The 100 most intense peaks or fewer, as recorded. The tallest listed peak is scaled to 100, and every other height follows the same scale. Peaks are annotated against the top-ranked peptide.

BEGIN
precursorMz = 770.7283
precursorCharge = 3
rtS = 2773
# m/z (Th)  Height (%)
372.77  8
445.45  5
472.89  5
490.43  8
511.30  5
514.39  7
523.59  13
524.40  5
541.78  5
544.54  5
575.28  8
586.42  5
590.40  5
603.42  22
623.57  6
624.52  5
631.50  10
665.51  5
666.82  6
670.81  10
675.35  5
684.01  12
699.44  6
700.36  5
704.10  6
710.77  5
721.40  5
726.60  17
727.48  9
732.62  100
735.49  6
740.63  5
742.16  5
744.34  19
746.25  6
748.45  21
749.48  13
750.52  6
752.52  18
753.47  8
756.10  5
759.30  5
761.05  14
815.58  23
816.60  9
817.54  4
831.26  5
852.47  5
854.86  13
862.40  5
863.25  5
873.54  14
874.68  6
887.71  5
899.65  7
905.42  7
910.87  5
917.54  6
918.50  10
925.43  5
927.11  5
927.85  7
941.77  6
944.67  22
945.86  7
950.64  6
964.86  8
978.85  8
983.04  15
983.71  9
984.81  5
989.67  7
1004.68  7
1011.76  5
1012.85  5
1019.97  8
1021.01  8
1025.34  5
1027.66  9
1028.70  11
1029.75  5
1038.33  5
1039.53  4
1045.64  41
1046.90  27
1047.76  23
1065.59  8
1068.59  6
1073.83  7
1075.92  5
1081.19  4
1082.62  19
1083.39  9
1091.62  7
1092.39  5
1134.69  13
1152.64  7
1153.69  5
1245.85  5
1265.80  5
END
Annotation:
y19³⁺	732.62
y9	1045.64
b7	815.58
y8	944.67
b5	603.42
y13²⁺	748.45
b19²⁺	1082.62
y6	744.34
y6-H2O or y19-H2O³⁺	726.60
b17²⁺	983.04
y7	873.54
y9²⁺	523.59
b10-H2O	1134.69
y15²⁺	854.86
b12²⁺	684.01
y9-NH3	1028.70
b16²⁺	918.50
y5	631.50
y9-H2O	1027.66
b7 M+1	816.60
y6²⁺	372.77
b9	1065.59
b10	1152.64
y8 M+1	945.86
y7 M+1	874.68
b10 M+1	1153.69
y9-NH3 M+1	1029.75
y11	1245.85
b11	1265.80
Proposed sequence: DRAFLPDYSSITAEIREQAK
Est. probability: 99%
Close rivals: none in contention
Mods: none
Calculated monoisotopic mass: 2309.1652 Da
Intensity explained: 49%
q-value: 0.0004
Source protein: L-glutamine--4-(methylsulfanyl)-2-oxobutanoate aminotransferase (mtnE, O31665)

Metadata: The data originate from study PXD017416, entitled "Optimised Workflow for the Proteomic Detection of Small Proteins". Origin (species): Bacillus subtilis subsp. subtilis str. 168. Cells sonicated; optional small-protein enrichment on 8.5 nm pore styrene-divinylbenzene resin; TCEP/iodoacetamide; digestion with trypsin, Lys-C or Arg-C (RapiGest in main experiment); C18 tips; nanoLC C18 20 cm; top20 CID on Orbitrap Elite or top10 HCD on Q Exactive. The sample: strain: 168 trp+; material: cells (intracellular proteins); extract: Lys-C digest; method: LTQ Orbitrap Elite, CID. The peptides result from digestion with trypsin. Fragmentation used: CID. Expect fragment mass errors of up to 0.5 m/z.